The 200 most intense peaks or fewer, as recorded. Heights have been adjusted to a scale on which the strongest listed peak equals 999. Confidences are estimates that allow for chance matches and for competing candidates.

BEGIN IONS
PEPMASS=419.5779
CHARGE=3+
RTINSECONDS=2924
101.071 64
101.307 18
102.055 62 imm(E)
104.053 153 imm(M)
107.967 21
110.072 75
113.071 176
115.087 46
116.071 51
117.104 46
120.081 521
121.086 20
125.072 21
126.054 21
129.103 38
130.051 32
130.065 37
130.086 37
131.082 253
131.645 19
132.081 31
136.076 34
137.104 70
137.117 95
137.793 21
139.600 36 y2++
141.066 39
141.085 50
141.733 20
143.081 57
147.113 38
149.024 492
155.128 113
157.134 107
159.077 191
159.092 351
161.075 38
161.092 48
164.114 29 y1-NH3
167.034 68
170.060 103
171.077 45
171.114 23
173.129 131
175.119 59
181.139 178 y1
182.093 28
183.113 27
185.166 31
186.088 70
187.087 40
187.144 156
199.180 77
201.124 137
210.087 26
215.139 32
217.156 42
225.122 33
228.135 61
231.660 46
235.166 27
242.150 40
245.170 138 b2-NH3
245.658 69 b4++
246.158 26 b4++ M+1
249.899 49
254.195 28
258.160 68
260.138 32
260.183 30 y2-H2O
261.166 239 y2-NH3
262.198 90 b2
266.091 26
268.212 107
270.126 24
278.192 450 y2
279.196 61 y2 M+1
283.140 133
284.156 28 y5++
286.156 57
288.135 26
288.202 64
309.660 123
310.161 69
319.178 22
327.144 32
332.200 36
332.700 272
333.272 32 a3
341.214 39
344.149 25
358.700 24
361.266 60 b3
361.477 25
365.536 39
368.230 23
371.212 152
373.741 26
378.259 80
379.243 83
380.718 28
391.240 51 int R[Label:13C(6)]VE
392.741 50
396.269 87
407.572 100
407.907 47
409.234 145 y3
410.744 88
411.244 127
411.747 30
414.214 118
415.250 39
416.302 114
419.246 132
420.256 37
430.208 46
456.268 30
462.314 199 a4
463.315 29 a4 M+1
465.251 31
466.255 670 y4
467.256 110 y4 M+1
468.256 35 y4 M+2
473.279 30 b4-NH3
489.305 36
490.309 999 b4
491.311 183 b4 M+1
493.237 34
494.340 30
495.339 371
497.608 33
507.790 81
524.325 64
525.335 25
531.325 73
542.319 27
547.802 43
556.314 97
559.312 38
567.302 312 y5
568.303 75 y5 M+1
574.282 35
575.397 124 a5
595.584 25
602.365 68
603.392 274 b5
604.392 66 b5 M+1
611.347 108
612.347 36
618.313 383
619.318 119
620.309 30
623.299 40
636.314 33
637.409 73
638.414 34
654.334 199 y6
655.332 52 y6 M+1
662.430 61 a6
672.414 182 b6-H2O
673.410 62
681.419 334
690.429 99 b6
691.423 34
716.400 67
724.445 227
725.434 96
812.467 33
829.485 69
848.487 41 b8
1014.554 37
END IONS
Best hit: VR[Label:13C(6)]VELSTGMPR[Label:13C(6)]
Assignment confidence: 99%
PTMs: a heavy SILAC label on R2 and a heavy SILAC label on R11
Elemental formula: C40[13C]12H93N17O16S
Theoretical neutral mass: 1255.7109 Da
Mass error: +0.7 ppm
Backbone bonds with an ion: 9 of 10
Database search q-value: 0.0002
Protein: Serine/arginine-rich splicing factor 7 (SRSF7, Q16629)
Protein positions: 77-87
Species: Homo sapiens
Neutral mass: 1255.712 Da
Order not fixed by the main ion series: V1-R2

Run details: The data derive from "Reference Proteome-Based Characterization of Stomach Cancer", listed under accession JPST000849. Sample from Homo sapiens. Conditions of this sample: strain: SNU-1; material: cells; health: stomach cancer; fraction: fraction 7. Proteolysis: trypsin. Which instrument and fragmentation? Q Exactive and HCD.